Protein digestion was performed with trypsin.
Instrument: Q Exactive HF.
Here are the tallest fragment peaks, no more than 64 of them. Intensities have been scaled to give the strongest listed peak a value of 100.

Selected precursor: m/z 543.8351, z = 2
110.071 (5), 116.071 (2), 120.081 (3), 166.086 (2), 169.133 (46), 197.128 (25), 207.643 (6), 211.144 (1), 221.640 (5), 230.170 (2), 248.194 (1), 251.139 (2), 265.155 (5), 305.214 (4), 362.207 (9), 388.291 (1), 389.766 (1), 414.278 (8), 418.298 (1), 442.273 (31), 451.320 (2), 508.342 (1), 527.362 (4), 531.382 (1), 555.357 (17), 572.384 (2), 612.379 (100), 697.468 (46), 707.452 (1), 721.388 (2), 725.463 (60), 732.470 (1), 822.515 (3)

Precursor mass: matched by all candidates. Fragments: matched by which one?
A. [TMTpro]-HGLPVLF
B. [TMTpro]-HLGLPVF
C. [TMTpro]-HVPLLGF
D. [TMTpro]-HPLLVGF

Answer: B
Matched b and y ions per candidate: 3 for A, 8 for B, 2 for C and 2 for D.

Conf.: high, 99%
Fragment annotation: 110.07 (immonium H); 120.08 (immonium F); 166.09 (y1); 169.13 (int. PV-28); 197.13 (int. PV); 211.14 (int. LP); 265.16 (y2); 305.21 (cleaved tag); 362.21 (y3); 414.28 (a1); 442.27 (b1); 527.36 (a2); 555.36 (b2); 612.38 (b3); 697.47 (a4); 707.45 (b4-18); 725.46 (b4); 822.52 (b5)